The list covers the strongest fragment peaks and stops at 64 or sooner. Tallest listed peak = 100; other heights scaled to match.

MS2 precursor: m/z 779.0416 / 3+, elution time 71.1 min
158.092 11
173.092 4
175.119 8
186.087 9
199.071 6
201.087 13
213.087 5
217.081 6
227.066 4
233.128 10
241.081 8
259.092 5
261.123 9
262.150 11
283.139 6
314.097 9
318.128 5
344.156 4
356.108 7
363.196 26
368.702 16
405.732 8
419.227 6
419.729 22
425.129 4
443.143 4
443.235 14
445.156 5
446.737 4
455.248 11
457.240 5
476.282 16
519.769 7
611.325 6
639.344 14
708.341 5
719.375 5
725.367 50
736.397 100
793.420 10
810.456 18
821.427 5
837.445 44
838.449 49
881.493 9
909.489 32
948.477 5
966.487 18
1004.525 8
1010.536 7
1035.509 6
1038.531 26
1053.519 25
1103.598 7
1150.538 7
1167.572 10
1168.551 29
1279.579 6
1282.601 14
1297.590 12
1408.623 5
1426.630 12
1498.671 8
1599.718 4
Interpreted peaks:
* 158.092 = a(2)+
* 173.092 = internal AT
* 175.119 = y(1)+
* 186.087 = b(2)+
* 199.071 = internal SE-H2O
* 201.087 = internal AE
* 217.081 = internal SE
* 233.128 = internal PY-CO
* 241.081 = internal EE-H2O
* 259.092 = internal EE
* 261.123 = internal PY
* 262.150 = y(2)+
* 283.139 = internal PAN
* 318.128 = internal SET
* 363.196 = y(3)+
* 368.702 = y(6)++
* 419.227 = y(7)++
* 419.729 = b(8)++
* 443.235 = b(4)+
* 445.156 = internal AEED
* 446.737 = b(9)-NH3++
* 455.248 = b(9)++
* 476.282 = y(4)+
* 519.769 = b(10)++
* 611.325 = b(6)+
* 639.344 = y(5)+
* 708.341 = b(7)-NH3+
* 719.375 = y(6)-NH3+
* 725.367 = b(7)+
* 736.397 = y(6)+
* 810.456 = a(8)+
* 821.427 = b(8)-NH3+
* 837.445 = y(7)+
* 838.449 = b(8)+
* 881.493 = a(9)+
* 909.489 = b(9)+
* 948.477 = y(8)-H2O+
* 966.487 = y(8)+
* 1010.536 = a(10)+
* 1035.509 = y(9)-H2O+
* 1038.531 = b(10)+
* 1053.519 = y(9)+
* 1150.538 = b(11)-NH3+
* 1167.572 = b(11)+
* 1168.551 = y(10)+
* 1279.579 = y(11)-H2O+
* 1282.601 = b(12)+
* 1297.590 = y(11)+
* 1408.623 = y(12)-H2O+
* 1426.630 = y(12)+
* 1498.671 = b(14)+
* 1599.718 = b(15)+
Leading candidate: NATRPANIAEEDSETPYLTSR [very high]
Modified residues: none
Elemental formula: C97H155N29O38
Precursor mass error: -2.5 ppm
Matched intensity: 91%
Neutral mass: 2334.103 Da
Order taken from the database: N1-A2, T3-R4, P5-A6

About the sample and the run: The study covers Alteromonas macleodii and Ruegeria pomeroyi DSS-3. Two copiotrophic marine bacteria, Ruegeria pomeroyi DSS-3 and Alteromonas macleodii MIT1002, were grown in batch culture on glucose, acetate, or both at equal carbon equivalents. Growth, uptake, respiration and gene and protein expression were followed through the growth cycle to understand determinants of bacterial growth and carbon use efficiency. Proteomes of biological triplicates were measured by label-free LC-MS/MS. Experimental condition: strain: DSS-3; material: cells; medium: acetate. The protein sample was treated with trypsin for digestion. Analysis was carried out on Orbitrap Fusion.